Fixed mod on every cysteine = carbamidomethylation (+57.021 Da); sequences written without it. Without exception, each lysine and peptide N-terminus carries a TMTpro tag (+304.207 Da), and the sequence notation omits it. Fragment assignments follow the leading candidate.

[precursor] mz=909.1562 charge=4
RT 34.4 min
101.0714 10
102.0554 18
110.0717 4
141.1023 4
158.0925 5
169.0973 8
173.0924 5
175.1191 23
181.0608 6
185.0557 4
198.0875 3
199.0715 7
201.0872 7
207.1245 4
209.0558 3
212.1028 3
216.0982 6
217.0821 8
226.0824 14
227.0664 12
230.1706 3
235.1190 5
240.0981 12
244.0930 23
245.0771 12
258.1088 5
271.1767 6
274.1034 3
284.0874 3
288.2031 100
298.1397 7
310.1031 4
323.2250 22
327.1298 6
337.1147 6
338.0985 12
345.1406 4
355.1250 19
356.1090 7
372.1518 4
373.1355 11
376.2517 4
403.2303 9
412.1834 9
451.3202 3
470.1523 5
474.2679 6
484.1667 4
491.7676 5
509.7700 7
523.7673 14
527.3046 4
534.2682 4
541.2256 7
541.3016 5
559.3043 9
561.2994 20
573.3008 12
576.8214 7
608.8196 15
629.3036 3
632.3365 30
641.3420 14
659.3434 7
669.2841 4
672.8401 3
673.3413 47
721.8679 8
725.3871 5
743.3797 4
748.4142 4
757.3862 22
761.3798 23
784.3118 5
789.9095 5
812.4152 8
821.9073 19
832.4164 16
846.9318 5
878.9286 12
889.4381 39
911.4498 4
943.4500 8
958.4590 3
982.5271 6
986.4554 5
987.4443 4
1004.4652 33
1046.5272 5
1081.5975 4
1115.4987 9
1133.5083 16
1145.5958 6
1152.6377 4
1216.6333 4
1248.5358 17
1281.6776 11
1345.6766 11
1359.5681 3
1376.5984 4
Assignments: 175.1191 (y1+), 288.2031 (y2+), 403.2303 (y3+), 474.2679 (y4+), 561.2994 (y5+), 632.3365 (y6+), 761.3798 (y7+), 832.4164 (y8+), 889.4381 (y9+), 1004.4652 (y10+), 1133.5083 (y11+), 1248.5358 (y12+), 1376.5984 (y13+), 812.4152 (b5+), 1046.5272 (b7+), 523.7673 (b7++), 1145.5958 (b8+), 573.3008 (b8++), 1216.6333 (b9+), 608.8196 (b9++), 1345.6766 (b10+), 673.3413 (b10++), 721.8679 (b11++), 757.3862 (b12++), 821.9073 (b13++), 878.9286 (b14++), 943.4500 (b15++), 158.0925 (y1-NH3+), 271.1767 (y2-NH3+), 986.4554 (y10-H2O+), 987.4443 (y10-NH3+), 1115.4987 (y11-H2O+), 1359.5681 (y13-NH3+), 748.4142 (b5-CH4SO+), 982.5271 (b7-CH4SO+), 1081.5975 (b8-CH4SO+), 1152.6377 (b9-CH4SO+), 1281.6776 (b10-CH4SO+), 141.1023 (int. PA-CO), 169.0973 (int. PA), 173.0924 (int. AE-CO), 201.0872 (int. AE), 207.1245 (int. PH-CO), 216.0982 (int. EN-CO), 217.0821 (int. DE-CO), 226.0824 (int. EN-H2O), 227.0664 (int. DE-H2O), 235.1190 (int. PH), 240.0981 (int. EQ-H2O), 244.0930 (int. EN), 245.0771 (int. DE), 258.1088 (int. EQ), 274.1034 (int. SAD), 298.1397 (int. AEP), 345.1406 (int. ASAD), 355.1250 (int. ENE-H2O), 372.1518 (int. NEQ), 373.1355 (int. ENE), 412.1834 (int. PAEN), 534.2682 (int. PHVAE), 541.2256 (int. PAENE), 669.2841 (int. PAENEQ), 101.0714 (imm(Q)), 102.0554 (imm(E)), 110.0717 (imm(H))
Possible sequences:
#1 TAM(ox)STPHVAEPAENEQDEQDEN(deam)GAEASADLR (98%)
Chemical formula: C140[13C]7H230N40[15N]2O63S
Monoisotopic mass: 3632.5981 Da
Share of listed intensity explained: 80%
Bonds covered: 23 of 30
Order not fixed by the main ion series: T1-T5, P6-H7, Q16-E18

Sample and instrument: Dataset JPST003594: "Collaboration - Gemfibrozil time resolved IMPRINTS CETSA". The sample was obtained from Homo sapiens. Experimental condition: strain: PC3; fraction: 18. The proteins were cleaved with trypsin. Spectra from Q Exactive, fragmentation method HCD.